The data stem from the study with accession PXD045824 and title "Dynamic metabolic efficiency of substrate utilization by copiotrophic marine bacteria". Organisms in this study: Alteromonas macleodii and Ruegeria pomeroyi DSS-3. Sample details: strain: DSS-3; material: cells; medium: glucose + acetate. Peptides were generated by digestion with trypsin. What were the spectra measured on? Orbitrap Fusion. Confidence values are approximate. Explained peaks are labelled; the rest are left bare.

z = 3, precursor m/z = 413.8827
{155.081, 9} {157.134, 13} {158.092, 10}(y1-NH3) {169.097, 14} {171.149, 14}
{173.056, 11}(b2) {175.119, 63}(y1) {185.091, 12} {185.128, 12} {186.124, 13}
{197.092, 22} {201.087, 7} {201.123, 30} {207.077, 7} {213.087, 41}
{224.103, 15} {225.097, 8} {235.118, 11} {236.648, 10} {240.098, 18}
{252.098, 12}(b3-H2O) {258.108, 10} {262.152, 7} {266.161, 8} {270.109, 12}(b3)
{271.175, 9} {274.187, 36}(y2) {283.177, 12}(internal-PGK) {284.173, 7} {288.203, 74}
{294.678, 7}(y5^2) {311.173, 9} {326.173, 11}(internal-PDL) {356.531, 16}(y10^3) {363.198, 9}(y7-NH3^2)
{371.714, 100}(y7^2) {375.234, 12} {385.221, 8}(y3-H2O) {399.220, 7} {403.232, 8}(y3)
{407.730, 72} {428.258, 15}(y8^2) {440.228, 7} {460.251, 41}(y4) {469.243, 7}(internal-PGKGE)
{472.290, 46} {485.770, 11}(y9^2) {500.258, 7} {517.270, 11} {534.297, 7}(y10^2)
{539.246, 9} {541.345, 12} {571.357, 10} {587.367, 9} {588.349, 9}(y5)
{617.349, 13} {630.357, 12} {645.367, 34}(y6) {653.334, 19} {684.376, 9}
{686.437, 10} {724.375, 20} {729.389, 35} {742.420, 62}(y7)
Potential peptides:
- DGPDLPGKGEVR [99%]
Modified residues: none; Chemical formula: C52H86N16O19; Matched intensity: 42%; Backbone bonds with an ion: 10 of 11; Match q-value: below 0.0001; Protein: Hydantoinase/oxoprolinase family protein (SPO1696, Q5LSS0); Position in protein: 488-499; Species: Ruegeria pomeroyi; Residues the ladder does not order: D1-G2